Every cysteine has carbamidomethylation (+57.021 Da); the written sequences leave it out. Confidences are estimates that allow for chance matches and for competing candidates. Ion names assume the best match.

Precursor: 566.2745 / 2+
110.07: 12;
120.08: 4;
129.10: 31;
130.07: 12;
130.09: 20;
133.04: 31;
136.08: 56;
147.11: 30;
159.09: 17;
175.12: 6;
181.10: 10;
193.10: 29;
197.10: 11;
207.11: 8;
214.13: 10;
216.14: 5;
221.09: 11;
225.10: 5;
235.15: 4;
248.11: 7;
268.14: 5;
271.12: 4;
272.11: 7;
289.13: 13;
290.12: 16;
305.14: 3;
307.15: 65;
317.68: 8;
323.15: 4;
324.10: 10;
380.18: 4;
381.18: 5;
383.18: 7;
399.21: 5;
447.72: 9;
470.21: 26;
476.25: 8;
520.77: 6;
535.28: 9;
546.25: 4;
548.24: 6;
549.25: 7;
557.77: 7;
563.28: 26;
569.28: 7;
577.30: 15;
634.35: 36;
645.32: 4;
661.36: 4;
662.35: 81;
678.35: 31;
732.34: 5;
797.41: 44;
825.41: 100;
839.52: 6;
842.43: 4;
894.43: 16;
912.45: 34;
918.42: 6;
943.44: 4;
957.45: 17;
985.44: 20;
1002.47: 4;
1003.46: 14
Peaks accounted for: 129.10 y1-H2O+; 130.09 y1-NH3+; 133.04 C(cam) immonium; 136.08 Y immonium; 147.11 y1+; 159.09 W immonium; 197.10 b2-NH3+; 214.13 b2+; 289.13 y2-H2O+; 290.12 y2-NH3+; 307.15 y2+; 324.10 int. YC; 383.18 b3-NH3+; 470.21 y3+; 535.28 a4+; 546.25 b4-NH3+; 557.77 precursor-NH3++; 563.28 b4+; 569.28 y4+; 634.35 a5+; 645.32 b5-NH3+; 662.35 b5+; 732.34 y5+; 797.41 a6+; 825.41 b6+; 918.42 y6+; 957.45 a7+; 985.44 b7+
Match: GRWYVYCK
Reliability: near certain, 99%
Monoisotopic mass: 1130.5331 Da; Intensity explained: 69%; From protein: Large ribosomal subunit protein bL36m (MRPL36, Q9P0J6); Protein positions: 86-93; Species: Homo sapiens; Observed mass: 1130.534 Da; Stretches of unproven order: G1-R2

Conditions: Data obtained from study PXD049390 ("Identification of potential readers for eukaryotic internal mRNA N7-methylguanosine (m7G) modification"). Species sampled: Homo sapiens. The sample: strain: HepG2; material: cell lysate; extract: biotinylated RNA probe streptavidin pull-down; fraction: gel band 10. Digestion: trypsin. The instrument was Orbitrap Fusion Lumos.